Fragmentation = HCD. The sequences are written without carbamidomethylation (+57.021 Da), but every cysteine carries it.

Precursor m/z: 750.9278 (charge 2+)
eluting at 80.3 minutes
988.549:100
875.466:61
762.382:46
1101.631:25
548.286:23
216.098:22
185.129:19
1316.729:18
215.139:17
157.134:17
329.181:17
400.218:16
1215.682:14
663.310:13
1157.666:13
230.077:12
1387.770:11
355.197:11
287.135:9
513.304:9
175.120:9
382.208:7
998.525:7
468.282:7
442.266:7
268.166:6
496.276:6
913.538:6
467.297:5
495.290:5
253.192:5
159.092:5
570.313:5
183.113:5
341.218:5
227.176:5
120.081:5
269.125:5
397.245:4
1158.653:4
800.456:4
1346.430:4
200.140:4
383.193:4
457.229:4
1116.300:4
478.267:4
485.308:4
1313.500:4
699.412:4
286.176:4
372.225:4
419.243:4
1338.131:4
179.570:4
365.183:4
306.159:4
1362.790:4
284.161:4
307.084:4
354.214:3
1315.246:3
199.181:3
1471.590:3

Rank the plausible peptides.
IATNILLVDEIMR
Probability: 99%
Runners-up: none

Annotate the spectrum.
157.134 is a2; 175.120 is y1; 185.129 is b2; 199.181 is internal IL-CO; 216.098 is internal TN; 227.176 is internal IL; 268.166 is b3-H2O; 269.125 is internal ATN-H2O; 286.176 is b3; 287.135 is internal ATN; 306.159 is y2; 329.181 is internal TNI; 341.218 is internal NIL; 372.225 is a4; 382.208 is b4-H2O; 383.193 is b4-NH3; 400.218 is b4; 419.243 is y3; 442.266 is internal TNIL; 457.229 is internal LVDE; 485.308 is a5; 495.290 is b5-H2O; 496.276 is b5-NH3; 513.304 is b5; 548.286 is y4; 663.310 is y5; 762.382 is y6; 875.466 is y7; 988.549 is y8; 1101.631 is y9; 1215.682 is y10; 1316.729 is y11; 1387.770 is y12

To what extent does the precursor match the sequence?
Referenced to the computed m/z of 750.9264, the error is +1.9 ppm.

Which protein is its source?
T-complex protein 1 subunit zeta (CCT6A, P40227), residues 511 to 523 (not unique: other genes encoding it, 1).

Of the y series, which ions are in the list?
y1, y2, y3, y4, y5, y6, y7, y8, y9, y10, y11 and y12.